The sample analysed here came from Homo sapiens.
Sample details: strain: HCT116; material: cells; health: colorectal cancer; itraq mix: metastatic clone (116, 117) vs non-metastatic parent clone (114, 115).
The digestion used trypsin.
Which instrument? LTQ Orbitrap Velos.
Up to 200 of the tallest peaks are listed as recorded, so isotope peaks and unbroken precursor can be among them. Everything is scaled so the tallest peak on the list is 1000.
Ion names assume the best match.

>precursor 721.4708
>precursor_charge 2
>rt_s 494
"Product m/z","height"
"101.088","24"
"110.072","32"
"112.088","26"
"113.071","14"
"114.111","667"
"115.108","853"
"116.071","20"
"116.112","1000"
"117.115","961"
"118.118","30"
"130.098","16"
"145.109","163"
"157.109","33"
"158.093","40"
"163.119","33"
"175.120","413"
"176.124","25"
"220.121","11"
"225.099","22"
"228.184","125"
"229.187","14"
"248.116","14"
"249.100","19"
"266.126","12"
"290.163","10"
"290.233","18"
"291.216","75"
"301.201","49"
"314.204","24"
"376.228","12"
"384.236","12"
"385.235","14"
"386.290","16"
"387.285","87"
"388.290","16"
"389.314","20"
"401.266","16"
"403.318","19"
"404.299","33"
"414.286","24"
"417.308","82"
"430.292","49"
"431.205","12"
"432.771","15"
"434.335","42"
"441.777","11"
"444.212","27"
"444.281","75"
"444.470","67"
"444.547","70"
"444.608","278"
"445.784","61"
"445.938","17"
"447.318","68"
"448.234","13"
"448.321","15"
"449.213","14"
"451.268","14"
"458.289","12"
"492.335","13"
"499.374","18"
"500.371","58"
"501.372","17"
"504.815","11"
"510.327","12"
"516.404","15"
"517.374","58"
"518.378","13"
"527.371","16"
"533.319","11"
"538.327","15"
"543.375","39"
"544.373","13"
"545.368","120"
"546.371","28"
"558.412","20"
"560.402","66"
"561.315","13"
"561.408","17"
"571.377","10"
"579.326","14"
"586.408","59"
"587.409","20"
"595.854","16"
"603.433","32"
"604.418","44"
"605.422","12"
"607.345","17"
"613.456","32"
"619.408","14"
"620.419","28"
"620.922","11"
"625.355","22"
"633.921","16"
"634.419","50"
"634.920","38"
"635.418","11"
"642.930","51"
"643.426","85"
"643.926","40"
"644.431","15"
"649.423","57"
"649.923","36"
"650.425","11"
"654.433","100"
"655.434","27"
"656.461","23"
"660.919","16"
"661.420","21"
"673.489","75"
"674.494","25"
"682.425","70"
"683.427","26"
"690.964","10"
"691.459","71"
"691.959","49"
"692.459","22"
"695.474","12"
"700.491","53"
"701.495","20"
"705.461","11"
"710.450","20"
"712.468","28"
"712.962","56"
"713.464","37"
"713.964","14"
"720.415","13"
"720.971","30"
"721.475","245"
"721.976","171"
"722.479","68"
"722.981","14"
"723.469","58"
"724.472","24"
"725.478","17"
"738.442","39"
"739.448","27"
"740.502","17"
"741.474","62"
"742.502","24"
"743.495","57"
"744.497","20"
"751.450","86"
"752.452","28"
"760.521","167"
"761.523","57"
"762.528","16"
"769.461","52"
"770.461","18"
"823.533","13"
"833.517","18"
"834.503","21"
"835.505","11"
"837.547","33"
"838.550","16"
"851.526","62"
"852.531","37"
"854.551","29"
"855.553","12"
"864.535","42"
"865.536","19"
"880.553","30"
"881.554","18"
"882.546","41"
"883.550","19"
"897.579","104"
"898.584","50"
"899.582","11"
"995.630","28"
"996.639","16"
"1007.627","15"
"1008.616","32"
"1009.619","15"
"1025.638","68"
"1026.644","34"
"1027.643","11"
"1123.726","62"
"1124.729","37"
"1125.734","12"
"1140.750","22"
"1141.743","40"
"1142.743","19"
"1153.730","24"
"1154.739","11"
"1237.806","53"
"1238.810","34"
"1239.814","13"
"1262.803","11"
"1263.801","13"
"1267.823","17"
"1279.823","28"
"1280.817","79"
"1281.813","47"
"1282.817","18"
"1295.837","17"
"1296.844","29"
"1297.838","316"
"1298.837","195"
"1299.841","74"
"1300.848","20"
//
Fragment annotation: y1 = 175.120, y2 = 447.318, y3 = 560.402, y4 = 673.489, y5 = 760.521, y6 = 897.579, y7 = 1025.638, b1 = 417.308, b2 = 545.368, b3 = 682.425, b4 = 769.461, b4++ = 385.235, b5 = 882.546, b5++ = 441.777, b6 = 995.630, b7 = 1267.823, b7++ = 634.419, y1-H2O = 157.109, y1-NH3 = 158.093, y2-NH3 = 430.292, y3-NH3 = 543.375, y4-NH3 = 656.461, y5-H2O = 742.502, y5-NH3 = 743.495, y6-NH3 = 880.553, y7-H2O = 1007.627, y7-NH3 = 1008.616, y7-NH3++ = 504.815, b4-H2O = 751.450, b4-H2O++ = 376.228, b5-H2O = 864.535, b5-H2O++ = 432.771, a1 = 389.314, a2 = 517.374, a3 = 654.433, a4 = 741.474, a5 = 854.551, prec-H2O++ = 712.468, prec-NH3++ = 712.962, prec++ = 721.475, HS internal = 225.099, QH internal = 266.126, SLL internal = 314.204, LK[+144.1021] internal = 386.290, HSLL internal = 451.268, LLK[+144.1021] internal = 499.374, SLLK[+144.1021] internal = 586.408, imm. H = 110.072, imm. R-NH3 = 112.088, intact tag = 145.109, reporter ion = 114.111, reporter ion = 115.108, reporter ion = 116.112, reporter ion = 117.115, reporter ion iso1 = 118.118, y1 iso1 = 176.124, y2 iso1 = 448.321, a2 iso1 = 518.378, y3-NH3 iso1 = 544.373, b2 iso1 = 546.371, y3 iso1 = 561.408, SLLK[+144.1021] internal iso1 = 587.409, b7++ iso1 = 634.920, b7++ iso2 = 635.418, a3 iso1 = 655.434, y4 iso1 = 674.494, b3 iso1 = 683.427, prec-NH3++ iso1 = 713.464, prec-NH3++ iso2 = 713.964, prec++ iso1 = 721.976, prec++ iso2 = 722.479, prec++ iso3 = 722.981, y5-NH3 iso1 = 744.497, b4-H2O iso1 = 752.452, y5 iso1 = 761.523, y5 iso2 = 762.528, b4 iso1 = 770.461, a5 iso1 = 855.553, b5-H2O iso1 = 865.536, y6-NH3 iso1 = 881.554, b5 iso1 = 883.550, y6 iso1 = 898.584, y6 iso2 = 899.582, b6 iso1 = 996.639, y7-NH3 iso1 = 1009.619, y7 iso1 = 1026.644, y7 iso2 = 1027.643
Match: [+144.1021]-K[+144.1021]QHSLLK[+144.1021]R (prob. 0.99)
Monoisotopic mass: 1440.9254 Da | Precursor error: +1.1 ppm | Species: Homo sapiens | Stretches of unproven order: none